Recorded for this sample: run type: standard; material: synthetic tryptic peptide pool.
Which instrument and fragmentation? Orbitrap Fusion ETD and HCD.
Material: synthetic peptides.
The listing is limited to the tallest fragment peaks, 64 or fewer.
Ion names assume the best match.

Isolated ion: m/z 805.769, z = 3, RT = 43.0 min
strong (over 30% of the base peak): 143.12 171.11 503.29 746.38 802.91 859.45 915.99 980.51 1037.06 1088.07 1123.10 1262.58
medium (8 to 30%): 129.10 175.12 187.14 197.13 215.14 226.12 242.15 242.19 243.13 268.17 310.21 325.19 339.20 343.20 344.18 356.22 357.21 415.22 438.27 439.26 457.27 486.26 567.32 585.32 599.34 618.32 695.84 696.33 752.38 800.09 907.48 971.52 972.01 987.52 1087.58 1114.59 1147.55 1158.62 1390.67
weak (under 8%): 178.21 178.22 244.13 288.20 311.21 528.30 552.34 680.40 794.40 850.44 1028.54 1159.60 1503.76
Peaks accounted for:
- 143.12: a2
- 171.11: b2
- 175.12: y1
- 187.14: int TL-28
- 197.13: int TL-18
- 215.14: int TL
- 242.15: b3
- 242.19: int LK
- 243.13: int LE
- 244.13: int KD
- 288.20: y2
- 325.19: b4-18
- 343.20: b4
- 344.18: int TLE
- 356.22: int LEI
- 357.21: int LKD
- 415.22: int ATLE
- 438.27: b5-18
- 457.27: int TLEI
- 503.29: y4
- 567.32: b6-18
- 585.32: b6
- 618.32: y5
- 680.40: b7-18
- 695.84: y11^2
- 696.33: y11^2 M+1
- 746.38: y6
- 752.38: y12^2
- 794.40: y13-17^2
- 800.09: precursor-17^3
- 802.91: y13^2
- 850.44: y14-18^2
- 907.48: y15-17^2
- 915.99: y15^2
- 971.52: y16-18^2
- 972.01: y16-17^2
- 980.51: y16^2
- 987.52: y8
- 1028.54: y17-17^2
- 1037.06: y17^2
- 1087.58: y18^2
- 1088.07: y18^2 M+1
- 1114.59: y19-17^2
- 1123.10: y19^2
- 1147.55: y9
- 1158.62: y20^2
- 1262.58: y10
- 1390.67: y11
- 1503.76: y12
Suggested sequence: VAATLEILTLKDC[Carbamidomethyl]QIQDSQLR (0.99)
Molecular formula: C103H179N29O35S | Monoisotopic mass: 2414.2839 Da | Share of listed intensity explained: 82% | Bonds covered: 17 of 20 | Measured neutral mass: 2414.285 Da